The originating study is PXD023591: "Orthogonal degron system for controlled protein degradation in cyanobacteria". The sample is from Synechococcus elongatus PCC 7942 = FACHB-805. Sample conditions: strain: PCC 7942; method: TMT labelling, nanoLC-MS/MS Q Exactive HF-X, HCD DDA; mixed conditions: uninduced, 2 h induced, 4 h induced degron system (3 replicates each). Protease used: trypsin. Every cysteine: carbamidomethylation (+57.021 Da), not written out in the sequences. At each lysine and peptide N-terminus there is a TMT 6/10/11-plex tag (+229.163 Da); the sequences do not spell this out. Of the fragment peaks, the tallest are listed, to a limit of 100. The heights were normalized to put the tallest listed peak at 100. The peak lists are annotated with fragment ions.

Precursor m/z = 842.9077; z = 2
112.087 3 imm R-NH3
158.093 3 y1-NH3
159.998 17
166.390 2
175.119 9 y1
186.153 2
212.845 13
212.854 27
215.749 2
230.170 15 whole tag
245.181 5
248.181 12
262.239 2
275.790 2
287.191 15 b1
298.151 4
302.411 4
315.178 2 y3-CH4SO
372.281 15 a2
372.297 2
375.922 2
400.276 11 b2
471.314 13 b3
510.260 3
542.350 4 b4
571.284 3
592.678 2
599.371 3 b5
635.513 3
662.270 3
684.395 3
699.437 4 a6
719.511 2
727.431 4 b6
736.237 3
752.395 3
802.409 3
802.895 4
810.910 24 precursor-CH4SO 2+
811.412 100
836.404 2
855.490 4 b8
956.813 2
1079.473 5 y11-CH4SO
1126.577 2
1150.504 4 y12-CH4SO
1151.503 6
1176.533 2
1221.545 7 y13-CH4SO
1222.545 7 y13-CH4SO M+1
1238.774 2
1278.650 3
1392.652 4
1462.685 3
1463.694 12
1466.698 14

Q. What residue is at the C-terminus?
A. That is arginine (R).

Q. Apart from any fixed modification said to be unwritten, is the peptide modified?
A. Yes. Reportable: oxidation on M14.

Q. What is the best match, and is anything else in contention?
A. GIAAGQGASCGFGM(+15.99)R [very strong, 99%]

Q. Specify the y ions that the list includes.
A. y1.

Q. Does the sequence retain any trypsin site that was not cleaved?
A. None.

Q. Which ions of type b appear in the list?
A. b1, b2, b3, b4, b5, b6 and b8.

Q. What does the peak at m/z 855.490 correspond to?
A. Ion: b8. m/z: 855.490. Corresponds to the first 8 residues (GIAAGQGA), charge 1+.